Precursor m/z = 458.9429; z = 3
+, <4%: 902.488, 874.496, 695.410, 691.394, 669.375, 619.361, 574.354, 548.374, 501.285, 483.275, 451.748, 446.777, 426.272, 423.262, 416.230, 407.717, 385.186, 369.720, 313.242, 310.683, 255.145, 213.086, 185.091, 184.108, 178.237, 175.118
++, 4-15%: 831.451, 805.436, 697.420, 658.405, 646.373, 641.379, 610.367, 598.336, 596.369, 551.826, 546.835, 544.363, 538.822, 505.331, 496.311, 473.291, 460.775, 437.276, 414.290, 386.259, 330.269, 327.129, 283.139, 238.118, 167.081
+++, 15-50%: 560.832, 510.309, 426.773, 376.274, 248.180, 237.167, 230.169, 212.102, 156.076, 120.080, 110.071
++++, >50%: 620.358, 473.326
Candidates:
1. FK(tmt)DPNAPK(tmt) [99%]
PTMs: a TMT 6/10/11-plex tag on K2 and a TMT 6/10/11-plex tag on K8
Formula: C58[13C]8H105N13[15N]2O16
Theoretical neutral mass: 1373.8073 Da
Cleavages seen: 6 of 7
Measured neutral mass: 1373.807 Da
Fragment matches: 120.080 (Imm-F); 184.108 (internal-PN-CO); 185.091 (internal-DP-CO); 212.102 (internal-PN); 213.086 (internal-DP); 230.169 (cleaved tag); 237.167 (y2^2); 283.139 (internal-PNA); 310.683 (b3^2); 327.129 (internal-DPN); 369.720 (y5-NH3^2); 376.274 (y1); 407.717 (b5-NH3^2); 416.230 (b5^2); 451.748 (b6^2); 473.291 (internal-K(tmt)D); 473.326 (y2); 505.331 (b2); 544.363 (y3); 620.358 (b3); 641.379 (y4-NH3); 658.405 (y4); 831.451 (b5); 874.496 (a6); 902.488 (b6)

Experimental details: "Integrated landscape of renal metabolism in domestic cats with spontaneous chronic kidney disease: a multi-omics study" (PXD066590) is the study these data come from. Organism of origin: Felis catus. Conditions of this sample: material: kidney cortex. The protein sample was treated with trypsin for digestion. These spectra were measured on Orbitrap Fusion Lumos.